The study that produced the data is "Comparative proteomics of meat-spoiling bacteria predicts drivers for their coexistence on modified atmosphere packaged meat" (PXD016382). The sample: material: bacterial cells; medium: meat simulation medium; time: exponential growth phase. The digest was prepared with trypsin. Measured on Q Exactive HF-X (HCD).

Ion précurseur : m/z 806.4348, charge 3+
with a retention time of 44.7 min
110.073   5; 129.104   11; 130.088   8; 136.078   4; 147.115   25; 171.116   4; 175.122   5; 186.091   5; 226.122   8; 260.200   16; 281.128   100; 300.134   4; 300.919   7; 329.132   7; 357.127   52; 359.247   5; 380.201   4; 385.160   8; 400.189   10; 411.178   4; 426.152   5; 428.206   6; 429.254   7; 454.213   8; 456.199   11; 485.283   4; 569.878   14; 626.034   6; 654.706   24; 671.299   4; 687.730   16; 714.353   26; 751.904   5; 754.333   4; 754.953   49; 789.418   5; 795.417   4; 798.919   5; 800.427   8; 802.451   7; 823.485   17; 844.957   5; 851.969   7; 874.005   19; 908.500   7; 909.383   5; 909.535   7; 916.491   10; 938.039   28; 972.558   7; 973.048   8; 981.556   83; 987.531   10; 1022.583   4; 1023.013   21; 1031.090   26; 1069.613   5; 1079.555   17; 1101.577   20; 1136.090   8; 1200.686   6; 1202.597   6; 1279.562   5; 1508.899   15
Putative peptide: AD(-18.01)GMVSGATHPTGDTVRPALQIIK (35%); alternatively none of these (65%)
Measured neutral mass: 2416.283 Da
Fragment assignments: {"Imm-H": 110.073, "y1-H2O": 129.104, "y1-NH3": 130.088, "y1": 147.115, "y2": 260.200, "a4": 329.132, "b4": 357.127, "D(-18.01)GMV internal": 385.160, "b5": 456.199, "y10²⁺": 569.878, "b9-H2O": 754.333, "y14²⁺": 754.953, "parent-H2O³⁺": 800.427, "y15²⁺": 823.485, "y16²⁺": 874.005, "y17²⁺": 909.535, "y18²⁺": 938.039, "y19-H2O²⁺": 972.558, "y19-NH3²⁺": 973.048, "y19²⁺": 981.556, "y20-NH3²⁺": 1022.583, "b21²⁺": 1023.013, "y20²⁺": 1031.090, "b22²⁺": 1079.555, "b23²⁺": 1136.090, "b14": 1279.562, "y14": 1508.899}